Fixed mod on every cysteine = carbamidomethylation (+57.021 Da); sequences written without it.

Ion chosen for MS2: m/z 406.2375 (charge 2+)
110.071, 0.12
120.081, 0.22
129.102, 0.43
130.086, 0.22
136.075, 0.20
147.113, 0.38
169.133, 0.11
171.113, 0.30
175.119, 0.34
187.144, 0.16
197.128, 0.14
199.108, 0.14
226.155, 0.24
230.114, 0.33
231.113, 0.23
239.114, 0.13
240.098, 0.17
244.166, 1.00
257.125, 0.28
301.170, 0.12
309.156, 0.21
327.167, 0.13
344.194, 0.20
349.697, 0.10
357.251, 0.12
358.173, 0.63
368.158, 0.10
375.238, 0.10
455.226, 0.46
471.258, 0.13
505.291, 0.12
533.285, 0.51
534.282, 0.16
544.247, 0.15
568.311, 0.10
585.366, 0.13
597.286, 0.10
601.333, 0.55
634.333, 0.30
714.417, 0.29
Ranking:
1. PTQQIPK: firm
PTMs: none; Molecular formula: C36H62N10O11; Monoisotopic mass: 810.4600 Da; Error: +0.6 ppm; Backbone bonds with an ion: 6 of 6; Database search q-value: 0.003; Cleavage: one end was not made by the enzyme; Order taken from the database: none
Fragment matches: 147.113 -> y1, 244.166 -> y2, 357.251 -> y3, 714.417 -> y6, 199.108 -> b2, 327.167 -> b3, 455.226 -> b4, 568.311 -> b5, 129.102 -> y1-H2O, 130.086 -> y1-NH3, 226.155 -> y2-H2O, 309.156 -> b3-H2O, 171.113 -> a2, 358.173 -> int. TQQ, 471.258 -> int. TQQI

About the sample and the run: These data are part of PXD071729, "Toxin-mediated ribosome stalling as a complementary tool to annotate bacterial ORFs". Source organism: Mycobacterium tuberculosis H37Rv. Proteins were subjected to digestion with trypsin. Which instrument? Orbitrap Eclipse.